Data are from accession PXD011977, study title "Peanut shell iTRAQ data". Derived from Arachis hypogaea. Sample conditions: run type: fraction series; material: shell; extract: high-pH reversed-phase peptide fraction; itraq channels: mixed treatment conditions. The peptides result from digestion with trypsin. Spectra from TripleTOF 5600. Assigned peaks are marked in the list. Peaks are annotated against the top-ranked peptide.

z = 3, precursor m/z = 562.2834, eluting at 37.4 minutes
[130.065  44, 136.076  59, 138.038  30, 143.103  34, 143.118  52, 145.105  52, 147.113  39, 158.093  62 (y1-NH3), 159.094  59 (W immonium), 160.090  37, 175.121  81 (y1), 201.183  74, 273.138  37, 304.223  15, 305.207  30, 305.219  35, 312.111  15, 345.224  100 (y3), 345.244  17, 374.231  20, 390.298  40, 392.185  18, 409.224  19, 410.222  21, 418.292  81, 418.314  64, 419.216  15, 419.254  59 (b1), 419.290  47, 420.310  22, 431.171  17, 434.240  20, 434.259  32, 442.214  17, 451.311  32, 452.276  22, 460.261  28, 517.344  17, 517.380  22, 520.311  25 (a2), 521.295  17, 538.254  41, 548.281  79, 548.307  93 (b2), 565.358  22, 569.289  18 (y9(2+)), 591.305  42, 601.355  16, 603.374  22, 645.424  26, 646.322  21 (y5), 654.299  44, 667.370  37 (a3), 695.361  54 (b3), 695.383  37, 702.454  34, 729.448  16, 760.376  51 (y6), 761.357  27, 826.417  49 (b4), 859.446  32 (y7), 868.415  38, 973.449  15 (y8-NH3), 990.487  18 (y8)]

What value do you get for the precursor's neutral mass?
1683.828 Da, calculated as (m/z − 1.00728) × 3.

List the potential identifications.
[iTRAQ8plex]-NEFMVNWDGLR [secure, 99%]

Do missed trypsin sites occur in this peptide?
Missed sites: 0.

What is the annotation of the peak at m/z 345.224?
The peak at m/z 345.224 is y3: the last 3 residues (GLR), charge 1+.

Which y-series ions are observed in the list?
y1, y3, y5, y6, y7, y8 and y9.